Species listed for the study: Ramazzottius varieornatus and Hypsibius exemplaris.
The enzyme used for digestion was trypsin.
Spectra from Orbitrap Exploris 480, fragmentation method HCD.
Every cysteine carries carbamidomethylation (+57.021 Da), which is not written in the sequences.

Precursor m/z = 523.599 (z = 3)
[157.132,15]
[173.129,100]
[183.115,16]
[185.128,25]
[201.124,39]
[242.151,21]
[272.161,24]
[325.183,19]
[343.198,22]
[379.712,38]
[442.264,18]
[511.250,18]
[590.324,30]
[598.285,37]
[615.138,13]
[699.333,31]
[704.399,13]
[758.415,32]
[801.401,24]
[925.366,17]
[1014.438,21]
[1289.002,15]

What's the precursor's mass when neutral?
The m/z less the proton mass (1.00728), all multiplied by 3, is 1567.775 Da.

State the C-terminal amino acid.
It is lysine (K).

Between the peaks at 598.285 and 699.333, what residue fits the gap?
A gap of 101.048 fits threonine (T), residue mass 101.048.

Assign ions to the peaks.
157.132 → internal LA-CO
173.129 → a2
183.115 → b2-H2O
185.128 → internal LA
201.124 → b2
242.151 → internal AAV
272.161 → b3
325.183 → b4-H2O
343.198 → b4
442.264 → b5
511.250 → y4
598.285 → y5
699.333 → y6
1014.438 → y9

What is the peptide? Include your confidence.
SLAAVIADETSSNYK
Match confidence: very high, 99%

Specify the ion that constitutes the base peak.
At m/z 173.129: a2, corresponding to the first 2 residues (SL), charge 1+, minus CO.

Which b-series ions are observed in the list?
b2, b3, b4 and b5.

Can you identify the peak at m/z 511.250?
The ion at m/z 511.250 is y4, corresponding to the last 4 residues (SNYK), charge 1+.

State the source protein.
Annexin (BV898_07099, A0A1W0WUL5, Hypsibius exemplaris), residues 343 to 357.